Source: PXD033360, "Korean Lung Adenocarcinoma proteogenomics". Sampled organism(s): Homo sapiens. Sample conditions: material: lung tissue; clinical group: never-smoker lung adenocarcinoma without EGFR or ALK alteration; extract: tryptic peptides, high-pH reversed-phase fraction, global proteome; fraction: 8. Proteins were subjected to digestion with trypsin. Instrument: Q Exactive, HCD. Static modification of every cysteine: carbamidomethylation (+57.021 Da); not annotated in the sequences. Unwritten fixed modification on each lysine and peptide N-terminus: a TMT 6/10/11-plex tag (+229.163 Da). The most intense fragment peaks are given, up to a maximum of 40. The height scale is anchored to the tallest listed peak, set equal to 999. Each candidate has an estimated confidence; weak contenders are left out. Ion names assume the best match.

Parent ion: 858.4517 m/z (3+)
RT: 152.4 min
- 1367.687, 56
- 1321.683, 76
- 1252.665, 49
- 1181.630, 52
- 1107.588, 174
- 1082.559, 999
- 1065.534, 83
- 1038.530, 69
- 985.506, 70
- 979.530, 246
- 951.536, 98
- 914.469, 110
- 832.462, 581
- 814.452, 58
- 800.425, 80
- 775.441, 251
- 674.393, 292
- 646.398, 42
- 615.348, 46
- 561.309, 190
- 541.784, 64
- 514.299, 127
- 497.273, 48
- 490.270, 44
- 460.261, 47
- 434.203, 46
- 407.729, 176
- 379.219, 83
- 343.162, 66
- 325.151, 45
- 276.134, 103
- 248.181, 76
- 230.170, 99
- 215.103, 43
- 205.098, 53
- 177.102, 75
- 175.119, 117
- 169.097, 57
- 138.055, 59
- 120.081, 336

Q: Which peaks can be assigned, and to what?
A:
175.119 y1
514.299 y4
615.348 y5
800.425 y7
914.469 y8
985.506 y9
1082.559 y10
541.784 y10++
1181.630 y11
1252.665 y12
1367.687 y13
460.261 b2
561.309 b3
674.393 b4
775.441 b5
832.462 b6
979.530 b7
1107.588 b8
1321.683 b10
497.273 y4-NH3
1065.534 y10-NH3
814.452 b6-H2O
646.398 a4
951.536 a7
169.097 internal PA
177.102 internal GF-CO
205.098 internal GF
215.103 internal VD
276.134 internal FQ
343.162 internal QVD
434.203 internal TGFQ
120.081 F immonium
230.170 cleaved tag

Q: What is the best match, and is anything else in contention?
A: TETITGFQVDAVPANGQTPIQ(+0.98)R 95%

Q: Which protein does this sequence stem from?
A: Fibronectin (FN1, P02751), residues 1929 to 1950.

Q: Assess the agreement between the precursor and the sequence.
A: The calculated m/z equals 858.4518; accordingly, the error equals -0.1 ppm.